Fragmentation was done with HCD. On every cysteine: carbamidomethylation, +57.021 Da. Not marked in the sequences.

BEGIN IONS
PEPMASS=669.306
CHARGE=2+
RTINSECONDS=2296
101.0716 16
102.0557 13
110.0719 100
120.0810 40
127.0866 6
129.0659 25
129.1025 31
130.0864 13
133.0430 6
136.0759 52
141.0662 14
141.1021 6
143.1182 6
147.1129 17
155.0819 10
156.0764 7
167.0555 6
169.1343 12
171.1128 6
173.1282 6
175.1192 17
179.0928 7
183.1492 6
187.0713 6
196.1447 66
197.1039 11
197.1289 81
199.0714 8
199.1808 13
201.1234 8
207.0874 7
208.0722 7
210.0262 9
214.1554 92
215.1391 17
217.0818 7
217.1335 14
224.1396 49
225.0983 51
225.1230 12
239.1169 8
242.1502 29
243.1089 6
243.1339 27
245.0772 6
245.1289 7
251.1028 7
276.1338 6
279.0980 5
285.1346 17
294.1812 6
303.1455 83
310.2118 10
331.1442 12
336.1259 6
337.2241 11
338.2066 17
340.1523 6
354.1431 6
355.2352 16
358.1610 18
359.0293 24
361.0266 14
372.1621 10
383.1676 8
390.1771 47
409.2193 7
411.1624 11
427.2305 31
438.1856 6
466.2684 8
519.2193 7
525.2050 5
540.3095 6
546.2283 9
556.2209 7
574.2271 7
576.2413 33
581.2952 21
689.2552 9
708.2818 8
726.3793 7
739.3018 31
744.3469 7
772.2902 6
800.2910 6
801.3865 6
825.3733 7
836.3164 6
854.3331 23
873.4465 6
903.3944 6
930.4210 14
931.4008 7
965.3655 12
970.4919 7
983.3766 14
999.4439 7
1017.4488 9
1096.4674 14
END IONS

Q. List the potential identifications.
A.
#1 QLLEDYGESHF - confident

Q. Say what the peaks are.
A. imm H = 110.0719; a(2)+ = 214.1554; y(2)+ = 303.1455; imm Y = 136.0759; internal-SH = 225.0983; b(2)-H2O+ = 224.1396; y(3)+ = 390.1771; imm F = 120.0810; y(5)+ = 576.2413; y(6)+ = 739.3018; b(2)+ = 242.1502; internal-LE = 243.1339; y(7)+ = 854.3331; b(5)-H2O+ = 581.2952; internal-LED = 358.1610; b(3)-NH3+ = 338.2066; y(2)-H2O+ = 285.1346; internal-LE-CO = 215.1391; b(3)+ = 355.2352; a(1)+ = 101.0716; y(8)+ = 983.3766; b(8)-H2O+ = 930.4210; y(9)+ = 1096.4674; imm E = 102.0557; y(8)-H2O+ = 965.3655; b(2)-NH3+ = 225.1230; internal-SH-CO = 197.1039; internal-GESH = 411.1624; b(3)-H2O+ = 337.2241; b(9)-H2O+ = 1017.4488; b(4)-H2O+ = 466.2684; internal-ES-H2O = 199.0714; internal-SH-H2O = 207.0874; y(4)+ = 519.2193; internal-ES = 217.0818; internal-DY-CO = 251.1028; b(8)-NH3+ = 931.4008; internal-GE = 187.0713; internal-ED = 245.0772; y(7)-H2O+ = 836.3164; b(7)-H2O+ = 801.3865; internal-ESH = 354.1431; internal-LED-H2O = 340.1523; internal-DY = 279.0980

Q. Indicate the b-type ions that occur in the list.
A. b2 and b3.

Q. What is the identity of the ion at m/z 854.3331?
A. m/z 854.3331 corresponds to y(7)+, i.e. the last 7 residues (DYGESHF), charge 1+.

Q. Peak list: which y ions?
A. y2, y3, y4, y5, y6, y7, y8 and y9.